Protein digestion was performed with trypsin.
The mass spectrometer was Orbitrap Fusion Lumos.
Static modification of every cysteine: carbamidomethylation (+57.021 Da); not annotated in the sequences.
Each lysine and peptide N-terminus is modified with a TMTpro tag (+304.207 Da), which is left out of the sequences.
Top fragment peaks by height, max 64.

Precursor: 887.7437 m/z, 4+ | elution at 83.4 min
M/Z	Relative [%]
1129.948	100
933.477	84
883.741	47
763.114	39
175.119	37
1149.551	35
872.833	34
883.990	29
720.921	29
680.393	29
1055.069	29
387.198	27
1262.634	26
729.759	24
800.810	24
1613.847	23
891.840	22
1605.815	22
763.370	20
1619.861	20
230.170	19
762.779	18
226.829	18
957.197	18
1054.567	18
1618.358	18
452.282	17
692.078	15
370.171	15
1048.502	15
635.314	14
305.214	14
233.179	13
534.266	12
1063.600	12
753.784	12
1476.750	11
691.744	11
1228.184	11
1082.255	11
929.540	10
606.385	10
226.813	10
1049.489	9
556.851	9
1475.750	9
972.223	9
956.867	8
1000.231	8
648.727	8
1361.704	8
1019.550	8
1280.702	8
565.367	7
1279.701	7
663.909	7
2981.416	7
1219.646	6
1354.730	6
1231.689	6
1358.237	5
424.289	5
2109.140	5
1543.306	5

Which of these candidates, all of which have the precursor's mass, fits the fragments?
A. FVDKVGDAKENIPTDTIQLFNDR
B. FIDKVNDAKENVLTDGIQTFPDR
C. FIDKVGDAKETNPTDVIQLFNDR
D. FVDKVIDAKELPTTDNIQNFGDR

B
Looking at matched b and y ions, we get 4 for A, 23 for B, 7 for C and 2 for D.

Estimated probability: 0.99
Matched peaks: 175.119: y1; 387.198: y3; 534.266: y4; 635.314: y5; 763.370: y6; 933.477: y8; 1048.502: y9; 1149.551: y10; 1262.634: y11; 1361.704: y12; 1475.750: y13; 1054.567: y16^2; 956.867: y20^3; 452.282: b1; 565.367: b2; 680.393: b3; 556.851: b4^2; 606.385: b5^2; 720.921: b7^2; 648.727: b9^3; 691.744: b10^3; 729.759: b11^3; 762.779: b12^3; 370.171: y3-NH3; 424.289: a1; 305.214: whole tag; 692.078: b10^3+i; 763.114: b12^3+i; 957.197: y20^3+i; 1055.069: y16^2+i; 1476.750: y13+i